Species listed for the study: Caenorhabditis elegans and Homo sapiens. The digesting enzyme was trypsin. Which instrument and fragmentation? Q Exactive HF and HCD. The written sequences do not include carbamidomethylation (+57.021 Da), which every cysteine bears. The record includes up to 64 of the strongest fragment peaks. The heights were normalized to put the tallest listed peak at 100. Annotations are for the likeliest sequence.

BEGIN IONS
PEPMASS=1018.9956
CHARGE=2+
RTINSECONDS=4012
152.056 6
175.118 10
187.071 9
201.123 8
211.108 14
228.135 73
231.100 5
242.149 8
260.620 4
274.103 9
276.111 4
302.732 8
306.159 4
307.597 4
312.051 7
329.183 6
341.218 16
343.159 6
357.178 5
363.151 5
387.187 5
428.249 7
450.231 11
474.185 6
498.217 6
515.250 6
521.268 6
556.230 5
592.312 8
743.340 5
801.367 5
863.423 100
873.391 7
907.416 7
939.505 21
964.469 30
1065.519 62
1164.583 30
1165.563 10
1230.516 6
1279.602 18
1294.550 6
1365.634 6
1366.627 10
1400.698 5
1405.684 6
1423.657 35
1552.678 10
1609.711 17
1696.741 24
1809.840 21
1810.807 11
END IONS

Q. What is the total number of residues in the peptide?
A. Its length is 21 residues.

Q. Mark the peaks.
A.
ion	m/z
y1 +R	175.118
y4 +STS	450.231
y5 +A	521.268
y6 +A	592.312
y9 +PSS	863.423
y10 +T	964.469
y11 +T	1065.519
y12 +V	1164.583
y13 +D	1279.602
y14 +S	1366.627
y15 +G	1423.657
y16 +E	1552.678
y17 +G	1609.711
y18 +S	1696.741
y19 +L	1809.840
b2 +VQ	228.135
b3 +L	341.218
b4 +S	428.249
b9	873.391
b2-NH3	211.108
GE internal	187.071
LS internal	201.123
QL internal	242.149
SGE internal	274.103
QLS internal	329.183
PSSA internal	343.159
LSGE internal	387.187

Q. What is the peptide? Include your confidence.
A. VQLSGEGSDVTTPSSAASTSR (prob. 99%)

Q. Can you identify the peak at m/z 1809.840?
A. The peak at m/z 1809.840 comes from y19, that is, the last 19 residues (LSGEGSDVTTPSSAASTSR), charge 1+.

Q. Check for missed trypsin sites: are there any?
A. Count: 0.